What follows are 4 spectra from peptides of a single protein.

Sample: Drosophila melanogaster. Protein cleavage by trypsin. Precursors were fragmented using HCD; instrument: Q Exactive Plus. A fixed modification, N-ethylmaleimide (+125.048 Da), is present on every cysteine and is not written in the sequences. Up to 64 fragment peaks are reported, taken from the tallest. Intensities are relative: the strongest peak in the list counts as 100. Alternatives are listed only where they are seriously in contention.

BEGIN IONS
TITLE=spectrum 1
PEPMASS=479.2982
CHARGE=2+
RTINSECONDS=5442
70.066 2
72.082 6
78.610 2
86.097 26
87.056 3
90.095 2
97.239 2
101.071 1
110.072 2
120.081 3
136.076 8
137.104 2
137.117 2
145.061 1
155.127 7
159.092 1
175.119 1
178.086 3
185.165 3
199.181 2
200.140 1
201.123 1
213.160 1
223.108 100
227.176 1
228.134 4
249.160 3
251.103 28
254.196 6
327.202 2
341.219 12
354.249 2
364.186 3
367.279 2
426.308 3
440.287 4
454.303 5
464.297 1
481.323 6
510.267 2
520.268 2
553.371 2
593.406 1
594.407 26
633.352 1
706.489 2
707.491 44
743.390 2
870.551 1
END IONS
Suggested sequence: SYILNIVK[Label:13C(6)15N(2)]
Certainty: confident, 99%
Could also be: n/a
Fragment matches:
mz,ion
155.127,y1
254.196,y2
367.279,y3
481.323,y4
594.407,y5
707.491,y6
354.249,y6++
870.551,y7
251.103,b2
364.186,b3
137.117,y1-H2O
464.297,y4-NH3
223.108,a2
185.165,internal IV-CO
199.181,internal IL-CO
200.140,internal LN-CO
213.160,internal IV
227.176,internal IL
228.134,internal LN
327.202,internal NIV
341.219,internal ILN
440.287,internal LNIV
454.303,internal ILNI
72.082,V immonium
86.097,L/I immonium
87.056,N immonium
136.076,Y immonium

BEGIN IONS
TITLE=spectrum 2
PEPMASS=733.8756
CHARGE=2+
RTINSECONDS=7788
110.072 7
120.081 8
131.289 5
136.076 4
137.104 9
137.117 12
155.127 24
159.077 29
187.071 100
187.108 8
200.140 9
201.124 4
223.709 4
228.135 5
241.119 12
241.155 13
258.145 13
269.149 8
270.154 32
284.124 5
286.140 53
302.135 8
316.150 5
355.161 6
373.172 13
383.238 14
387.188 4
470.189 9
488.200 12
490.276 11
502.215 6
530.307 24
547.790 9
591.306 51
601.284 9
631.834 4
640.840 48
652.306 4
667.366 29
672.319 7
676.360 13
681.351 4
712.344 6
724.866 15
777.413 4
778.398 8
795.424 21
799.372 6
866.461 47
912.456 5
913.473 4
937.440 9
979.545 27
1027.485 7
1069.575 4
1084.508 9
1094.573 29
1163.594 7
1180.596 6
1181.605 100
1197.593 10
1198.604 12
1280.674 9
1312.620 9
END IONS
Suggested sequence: DAVSDLAQHFLDK[Label:13C(6)15N(2)]
Certainty: confident, 99%
Could also be: n/a
Fragment matches:
mz,ion
155.127,y1
270.154,y2
383.238,y3
530.307,y4
667.366,y5
795.424,y6
866.461,y7
979.545,y8
490.276,y8++
1094.573,y9
547.790,y9++
1181.605,y10
591.306,y10++
1280.674,y11
640.840,y11++
676.360,y12++
187.071,b2
286.140,b3
373.172,b4
488.200,b5
601.284,b6
672.319,b7
937.440,b9
1084.508,b10
1197.593,b11
1312.620,b12
137.117,y1-H2O
777.413,y6-H2O
778.398,y6-NH3
1163.594,y10-H2O
631.834,y11-H2O++
355.161,b4-H2O
470.189,b5-H2O
159.077,a2
258.145,a3
724.866,prec-H2O++
187.108,internal VS
284.124,internal VSD-H2O
302.135,internal VSD
316.150,internal SDL
387.188,internal SDLA
110.072,H immonium
120.081,F immonium
1198.604,b11 13C

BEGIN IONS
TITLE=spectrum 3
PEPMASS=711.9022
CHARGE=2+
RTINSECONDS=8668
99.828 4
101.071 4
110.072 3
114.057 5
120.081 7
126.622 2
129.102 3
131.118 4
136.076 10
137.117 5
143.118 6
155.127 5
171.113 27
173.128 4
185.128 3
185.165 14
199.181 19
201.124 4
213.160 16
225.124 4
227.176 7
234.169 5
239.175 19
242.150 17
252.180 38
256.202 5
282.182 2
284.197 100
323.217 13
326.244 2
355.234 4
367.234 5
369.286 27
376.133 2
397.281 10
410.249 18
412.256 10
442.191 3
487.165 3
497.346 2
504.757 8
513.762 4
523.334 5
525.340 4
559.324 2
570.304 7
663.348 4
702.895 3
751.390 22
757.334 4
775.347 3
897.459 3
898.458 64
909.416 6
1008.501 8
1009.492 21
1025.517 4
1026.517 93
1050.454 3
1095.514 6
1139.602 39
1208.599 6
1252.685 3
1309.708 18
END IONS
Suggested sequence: IGLIQFCISAPK[Label:13C(6)15N(2)]
Certainty: confident, 99%
Could also be: n/a
Fragment matches:
mz,ion
155.127,y1
252.180,y2
323.217,y3
410.249,y4
523.334,y5
751.390,y6
898.458,y7
1026.517,y8
513.762,y8++
1139.602,y9
570.304,y9++
1252.685,y10
1309.708,y11
171.113,b2
284.197,b3
397.281,b4
525.340,b5
137.117,y1-H2O
234.169,y2-H2O
1008.501,y8-H2O
1009.492,y8-NH3
504.757,y8-H2O++
143.118,a2
256.202,a3
369.286,a4
497.346,a5
702.895,prec-H2O++
173.128,internal IS-CO
199.181,internal LI-CO
201.124,internal IS
227.176,internal LI
242.150,internal IQ
355.234,internal LIQ
376.133,internal FC
412.256,internal GLIQ
101.071,Q immonium
120.081,F immonium

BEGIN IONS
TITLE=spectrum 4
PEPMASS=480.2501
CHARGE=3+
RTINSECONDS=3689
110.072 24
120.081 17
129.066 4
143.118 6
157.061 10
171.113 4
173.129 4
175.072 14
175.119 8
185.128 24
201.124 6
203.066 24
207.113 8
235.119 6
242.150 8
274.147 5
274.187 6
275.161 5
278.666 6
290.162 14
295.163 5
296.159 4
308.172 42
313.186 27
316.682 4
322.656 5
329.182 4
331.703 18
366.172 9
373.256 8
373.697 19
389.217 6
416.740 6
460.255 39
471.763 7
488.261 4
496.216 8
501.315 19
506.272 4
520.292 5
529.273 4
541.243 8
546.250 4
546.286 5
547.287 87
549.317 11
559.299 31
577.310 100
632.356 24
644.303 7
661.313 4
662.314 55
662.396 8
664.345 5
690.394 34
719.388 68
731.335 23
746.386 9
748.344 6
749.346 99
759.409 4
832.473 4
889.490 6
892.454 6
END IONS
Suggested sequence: GLHPTAISDSFQR[Label:13C(6)15N(4)]
Certainty: confident, 99%
Could also be: n/a
Fragment matches:
mz,ion
185.128,y1
313.186,y2
460.255,y3
547.287,y4
274.147,y4++
662.314,y5
749.346,y6
171.113,b2
308.172,b3
506.272,b5
577.310,b6
690.394,b7
389.217,b8++
892.454,b9
296.159,y2-NH3
529.273,y4-H2O
644.303,y5-H2O
322.656,y5-H2O++
731.335,y6-H2O
366.172,y6-H2O++
290.162,b3-H2O
488.261,b5-H2O
559.299,b6-H2O
759.409,b8-H2O
143.118,a2
549.317,a6
662.396,a7
173.129,internal IS-CO
175.072,internal SD-CO
201.124,internal IS
203.066,internal SD
235.119,internal HP
110.072,H immonium
120.081,F immonium

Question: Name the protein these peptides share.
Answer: T-complex protein 1 subunit delta (CCT4, Q9VK69).

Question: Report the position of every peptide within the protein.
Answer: GLHPTAISDSFQR (120-132), IGLIQFCISAPK (240-251), SYILNIVK (275-282), DAVSDLAQHFLDK (301-313).

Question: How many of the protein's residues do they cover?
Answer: The peptides cover 46 of the 533 residues, i.e. 9%.